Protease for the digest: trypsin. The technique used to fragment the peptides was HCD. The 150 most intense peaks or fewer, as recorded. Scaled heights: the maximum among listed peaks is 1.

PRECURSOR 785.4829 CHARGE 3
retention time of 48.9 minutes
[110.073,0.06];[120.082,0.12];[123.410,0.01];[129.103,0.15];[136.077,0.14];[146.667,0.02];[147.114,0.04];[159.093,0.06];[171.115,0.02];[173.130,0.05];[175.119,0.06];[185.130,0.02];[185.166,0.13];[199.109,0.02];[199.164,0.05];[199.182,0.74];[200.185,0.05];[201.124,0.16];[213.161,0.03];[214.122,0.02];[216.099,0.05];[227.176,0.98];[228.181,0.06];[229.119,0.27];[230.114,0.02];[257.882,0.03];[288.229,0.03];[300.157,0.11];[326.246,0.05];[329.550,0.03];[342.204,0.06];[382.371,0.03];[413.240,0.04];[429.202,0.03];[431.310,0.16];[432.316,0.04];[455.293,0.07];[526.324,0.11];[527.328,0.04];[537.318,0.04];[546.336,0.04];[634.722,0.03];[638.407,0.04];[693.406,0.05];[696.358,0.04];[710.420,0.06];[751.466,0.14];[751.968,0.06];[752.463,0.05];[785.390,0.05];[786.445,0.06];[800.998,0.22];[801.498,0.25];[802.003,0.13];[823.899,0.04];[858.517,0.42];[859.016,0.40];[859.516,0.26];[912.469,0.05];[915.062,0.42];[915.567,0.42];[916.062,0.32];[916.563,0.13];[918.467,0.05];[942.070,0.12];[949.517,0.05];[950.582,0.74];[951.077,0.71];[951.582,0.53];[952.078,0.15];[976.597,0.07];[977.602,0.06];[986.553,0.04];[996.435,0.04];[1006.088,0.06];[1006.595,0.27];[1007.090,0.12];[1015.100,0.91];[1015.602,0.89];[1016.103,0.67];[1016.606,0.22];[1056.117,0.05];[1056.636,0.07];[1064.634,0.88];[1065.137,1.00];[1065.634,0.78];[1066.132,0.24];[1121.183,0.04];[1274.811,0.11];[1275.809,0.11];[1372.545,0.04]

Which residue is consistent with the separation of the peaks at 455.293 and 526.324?
Here the gap is 71.031, a match for alanine (A) with its residue mass of 71.037.

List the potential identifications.
1) LLVEALDVNIGIKGLIFDRKK, 99%

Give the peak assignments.
147.114 y1; 431.310 y3; 546.336 y4; 693.406 y5; 976.597 y8; 1274.811 y11; 751.466 y13++; 800.998 y14++; 858.517 y15++; 915.062 y16++; 950.582 y17++; 1015.100 y18++; 1064.634 y19++; 1121.183 y20++; 227.176 b2; 326.246 b3; 455.293 b4; 526.324 b5; 129.103 y1-H2O; 942.070 y17-NH3++; 1006.088 y18-H2O++; 1006.595 y18-NH3++; 1056.117 y19-NH3++; 199.182 a2; 171.115 int IG; 185.130 int AL; 185.166 int LV-CO; 201.124 int VE-CO; 213.161 int LV; 214.122 int VN; 229.119 int VE; 300.157 int VEA; 342.204 int LVE; 413.240 int LVEA; 429.202 int EALD; 120.082 Imm-F; 200.185 a2 M+1; 228.181 b2 M+1; 432.316 y3 M+1; 527.328 b5 M+1; 751.968 y13++ M+1; 801.498 y14++ M+1; 802.003 y14++ M+2; 859.016 y15++ M+1; 859.516 y15++ M+2; 915.567 y16++ M+1; 916.062 y16++ M+2; 916.563 y16++ M+3; 951.077 y17++ M+1; 951.582 y17++ M+2; 952.078 y17++ M+3; 977.602 y8 M+1; 1007.090 y18-NH3++ M+1; 1015.602 y18++ M+1; 1016.103 y18++ M+2; 1016.606 y18++ M+3; 1065.137 y19++ M+1; 1065.634 y19++ M+2; 1066.132 y19++ M+3; 1275.809 y11 M+1

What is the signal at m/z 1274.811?
For m/z 1274.811, the assignment is y11: the last 11 residues (GIKGLIFDRKK), charge 1+.

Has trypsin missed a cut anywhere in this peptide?
The peptide has 3, after K13, R19 and K20.

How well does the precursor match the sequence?
m/z (calc) = 785.4772; error = +7.3 ppm.